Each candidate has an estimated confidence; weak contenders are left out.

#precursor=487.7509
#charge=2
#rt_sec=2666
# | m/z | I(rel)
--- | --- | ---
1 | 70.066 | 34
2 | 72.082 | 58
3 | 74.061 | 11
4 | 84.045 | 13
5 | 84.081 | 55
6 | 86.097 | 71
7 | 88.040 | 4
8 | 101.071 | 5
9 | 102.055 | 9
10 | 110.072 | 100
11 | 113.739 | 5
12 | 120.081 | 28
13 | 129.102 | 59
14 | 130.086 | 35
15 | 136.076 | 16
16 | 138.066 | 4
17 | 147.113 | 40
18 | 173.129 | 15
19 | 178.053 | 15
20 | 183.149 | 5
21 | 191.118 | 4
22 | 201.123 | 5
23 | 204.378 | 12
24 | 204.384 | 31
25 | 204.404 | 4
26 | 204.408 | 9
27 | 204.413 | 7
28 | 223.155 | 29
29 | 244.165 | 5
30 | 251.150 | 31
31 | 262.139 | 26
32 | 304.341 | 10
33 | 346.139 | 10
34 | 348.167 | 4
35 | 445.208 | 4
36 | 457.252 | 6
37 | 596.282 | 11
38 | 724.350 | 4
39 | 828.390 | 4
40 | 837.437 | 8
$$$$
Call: HLDFTVDK - secure, 98%
Monoisotopic mass: 973.4869 Da | Explained intensity: 74% | Backbone bonds with an ion: 4 of 7 | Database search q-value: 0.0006 | Precursor neutral mass: 973.487 Da
What each peak is:
y1 +K: 147.11
y2 +D: 262.14
y6: 724.35
y7 +L: 837.44
b2 +HL: 251.15
b7: 828.39
y1-H2O: 129.10
y1-NH3: 130.09
b3-H2O: 348.17
b5-H2O: 596.28
a2: 223.16
int TV-CO: 173.13
int TV: 201.12
immonium V: 72.08
immonium T: 74.06
immonium K-NH3: 84.08
immonium L/I: 86.10
immonium D: 88.04
immonium H: 110.07
immonium F: 120.08

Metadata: Proteins were proteolysed with trypsin. Measured on Q Exactive.